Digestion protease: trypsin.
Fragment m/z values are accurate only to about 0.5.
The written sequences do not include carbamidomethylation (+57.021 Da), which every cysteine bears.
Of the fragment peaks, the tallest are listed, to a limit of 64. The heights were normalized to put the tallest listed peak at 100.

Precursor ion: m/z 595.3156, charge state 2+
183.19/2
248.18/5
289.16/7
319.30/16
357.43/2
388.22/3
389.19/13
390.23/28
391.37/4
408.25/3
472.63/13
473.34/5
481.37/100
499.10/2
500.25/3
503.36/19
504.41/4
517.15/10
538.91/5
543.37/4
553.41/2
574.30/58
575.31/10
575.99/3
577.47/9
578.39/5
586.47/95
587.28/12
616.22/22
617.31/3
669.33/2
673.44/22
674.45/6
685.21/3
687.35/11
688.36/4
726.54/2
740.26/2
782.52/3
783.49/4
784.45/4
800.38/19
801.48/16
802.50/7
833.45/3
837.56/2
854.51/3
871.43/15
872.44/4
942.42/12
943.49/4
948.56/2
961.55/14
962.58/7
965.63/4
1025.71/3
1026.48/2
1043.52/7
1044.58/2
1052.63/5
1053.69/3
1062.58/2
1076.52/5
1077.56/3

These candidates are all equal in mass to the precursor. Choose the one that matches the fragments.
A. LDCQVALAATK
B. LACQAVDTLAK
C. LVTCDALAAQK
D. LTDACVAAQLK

Answer A: LDCQVALAATK. How many b and y ions does each candidate match? 19 for A, 5 for B, 3 for C and 5 for D.

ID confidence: 0.99
Fragment ions: {"y2": 248.18, "y3": 319.30, "b3": 389.19, "y4": 390.23, "y4 isotope": 391.37, "y9++": 481.37, "b4-H2O": 499.10, "b4-NH3": 500.25, "y5": 503.36, "y5 isotope": 504.41, "b4": 517.15, "y10++": 538.91, "y6": 574.30, "y6 isotope": 575.31, "parent-H2O++": 586.47, "b5": 616.22, "b5 isotope": 617.31, "b6-H2O": 669.33, "y7": 673.44, "y7 isotope": 674.45, "b6": 687.35, "b6 isotope": 688.36, "y8-NH3": 784.45, "b7": 800.38, "y8": 801.48, "y8 isotope": 802.50, "b8": 871.43, "b8 isotope": 872.44, "b9": 942.42, "y9": 961.55, "y9 isotope": 962.58, "b10": 1043.52, "b10 isotope": 1044.58, "y10": 1076.52, "y10 isotope": 1077.56}